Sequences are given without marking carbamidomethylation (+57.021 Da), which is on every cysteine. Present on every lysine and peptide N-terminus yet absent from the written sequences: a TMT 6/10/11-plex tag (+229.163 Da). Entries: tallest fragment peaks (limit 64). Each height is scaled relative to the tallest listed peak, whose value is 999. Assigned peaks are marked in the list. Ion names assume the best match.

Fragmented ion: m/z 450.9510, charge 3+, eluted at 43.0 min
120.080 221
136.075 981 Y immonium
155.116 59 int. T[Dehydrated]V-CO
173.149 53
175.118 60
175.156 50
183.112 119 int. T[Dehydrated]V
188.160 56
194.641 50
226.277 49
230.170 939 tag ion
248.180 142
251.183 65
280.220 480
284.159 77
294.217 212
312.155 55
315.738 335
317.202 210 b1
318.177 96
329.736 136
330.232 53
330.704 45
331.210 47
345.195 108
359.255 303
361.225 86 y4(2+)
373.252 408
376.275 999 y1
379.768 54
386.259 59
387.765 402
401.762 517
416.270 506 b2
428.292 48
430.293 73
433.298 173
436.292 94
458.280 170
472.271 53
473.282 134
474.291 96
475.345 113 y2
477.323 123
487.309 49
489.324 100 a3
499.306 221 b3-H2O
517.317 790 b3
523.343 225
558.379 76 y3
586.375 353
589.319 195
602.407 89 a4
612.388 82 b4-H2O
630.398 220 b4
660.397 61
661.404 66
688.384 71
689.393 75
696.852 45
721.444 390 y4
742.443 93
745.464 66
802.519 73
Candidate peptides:
* SVTLYT[Dehydrated]VK, probable, 90%
Elemental formula: C58[13C]8H109N11[15N]2O16 | Monoisotopic mass: 1349.8324 Da | Share of listed intensity explained: 48% | Taxon: Homo sapiens | Precursor neutral mass: 1349.831 Da

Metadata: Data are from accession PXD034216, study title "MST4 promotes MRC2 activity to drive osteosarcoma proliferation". Source species: Homo sapiens. Enzyme used for proteolysis: trypsin. Fragmentation by HCD; spectra measured on Orbitrap Fusion.